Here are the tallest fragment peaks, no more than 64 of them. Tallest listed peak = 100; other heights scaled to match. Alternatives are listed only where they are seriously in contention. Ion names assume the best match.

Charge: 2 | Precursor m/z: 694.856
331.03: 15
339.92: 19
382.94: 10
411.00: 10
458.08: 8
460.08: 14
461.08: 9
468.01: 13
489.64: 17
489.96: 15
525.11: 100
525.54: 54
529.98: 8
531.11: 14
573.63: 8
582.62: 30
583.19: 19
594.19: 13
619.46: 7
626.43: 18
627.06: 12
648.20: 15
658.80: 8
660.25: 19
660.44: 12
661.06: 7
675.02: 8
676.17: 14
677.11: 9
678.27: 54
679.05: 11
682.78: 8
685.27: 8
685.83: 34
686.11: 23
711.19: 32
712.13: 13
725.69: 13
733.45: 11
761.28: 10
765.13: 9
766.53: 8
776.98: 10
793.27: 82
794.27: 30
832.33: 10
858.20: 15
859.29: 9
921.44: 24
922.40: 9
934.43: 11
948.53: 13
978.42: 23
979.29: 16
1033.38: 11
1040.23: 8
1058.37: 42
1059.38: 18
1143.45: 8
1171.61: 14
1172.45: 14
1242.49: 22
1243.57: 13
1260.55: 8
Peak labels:
* 331.03 = y3 +LAK
* 460.08 = y4 +E
* 531.11 = y5 +A
* 678.27 = y6 +F
* 793.27 = y7 +D
* 921.44 = y8 +K
* 978.42 = y9 +G
* 489.64 = y9(2+)
* 525.11 = y10(2+) +A
* 582.62 = y11(2+) +D
* 411.00 = b4
* 468.01 = b5 +G
* 711.19 = b7 +KD
* 858.20 = b8 +F
* 1058.37 = b10 +AE
* 1171.61 = b11 +L
* 1242.49 = b12 +A
* 660.25 = y6-18
* 573.63 = y11-18(2+)
* 1260.55 = y12-17
* 1040.23 = b10-18
* 1143.45 = a11
* 339.92 = b3 or y6(2+)
* 685.83 = parent-18(2+)
* 712.13 = b7 13C
* 794.27 = y7 13C
* 859.29 = b8 13C
* 922.40 = y8 13C
* 979.29 = y9 13C
* 1059.38 = b10 13C
* 1243.57 = b12 13C
Best candidate: [Gln->pyro-Glu]-QLDAGKDFAELAK [99%]
Modified residues: cyclisation to pyroglutamate on the N-terminus | Elemental formula: C62H97N15O21 | Calculated mass: 1387.6983 Da | Bonds covered: 11 of 12 | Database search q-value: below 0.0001 | Observed mass: 1387.697 Da | Residues the ladder does not order: Q1-L2

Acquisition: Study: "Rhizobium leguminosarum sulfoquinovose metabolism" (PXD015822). The sample is from Rhizobium cf. leguminosarum. Conditions of this sample: material: whole cell lysate; treatment: sulfoquinovose. The digestion used trypsin. Acquired on LTQ Orbitrap Elite with CID. Fragment masses are of low resolution, good to about 0.5 m/z.